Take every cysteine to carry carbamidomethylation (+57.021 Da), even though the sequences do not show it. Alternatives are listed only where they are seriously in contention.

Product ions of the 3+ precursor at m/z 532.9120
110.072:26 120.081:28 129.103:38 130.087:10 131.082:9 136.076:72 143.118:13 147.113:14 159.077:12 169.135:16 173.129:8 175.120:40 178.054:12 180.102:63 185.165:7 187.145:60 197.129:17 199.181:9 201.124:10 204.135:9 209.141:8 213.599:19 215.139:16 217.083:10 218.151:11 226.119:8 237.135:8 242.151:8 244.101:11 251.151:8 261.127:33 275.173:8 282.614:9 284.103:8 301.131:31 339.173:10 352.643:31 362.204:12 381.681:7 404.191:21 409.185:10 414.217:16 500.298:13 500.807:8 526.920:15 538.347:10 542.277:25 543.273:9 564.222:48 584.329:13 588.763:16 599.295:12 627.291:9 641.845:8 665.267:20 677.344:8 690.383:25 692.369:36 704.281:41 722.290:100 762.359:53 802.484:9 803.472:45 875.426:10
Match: YHLQYGIGTCNDR - 0.99
Precursor mass error: -0.6 ppm
Backbone bonds with an ion: 9 of 12
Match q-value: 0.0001
From protein: Intelectin-1 isoform X1 (itln1, A0AC58JFF1)
Neutral mass: 1595.714 Da
Order not fixed by the main ion series: Y1-H2, Y5-G6, N11-D12
Matched peaks:
| m/z | ion |
|---|---|
| 110.07 | immonium H |
| 131.08 | internal GT-CO |
| 136.08 | immonium Y |
| 159.08 | internal GT |
| 175.12 | y1 |
| 242.15 | internal LQ |
| 251.15 | internal HL |
| 282.61 | y4^2 |
| 301.13 | b2 |
| 352.64 | y6-H2O^2 |
| 381.68 | b6^2 |
| 404.19 | y3 |
| 409.19 | y7-H2O^2 |
| 414.22 | b3 |
| 542.28 | b4 |
| 564.22 | y4 |
| 588.76 | b10-NH3^2 |
| 665.27 | y5 |
| 704.28 | y6-H2O |
| 722.29 | y6 |
| 762.36 | b6 |

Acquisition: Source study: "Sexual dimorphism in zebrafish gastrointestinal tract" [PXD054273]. The sample is from Danio rerio. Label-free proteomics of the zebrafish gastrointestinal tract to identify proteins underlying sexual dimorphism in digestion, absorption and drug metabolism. Recorded for this sample: material: gastrointestinal tract. Cleavage enzyme: trypsin. Acquisition: HCD on Q Exactive HF.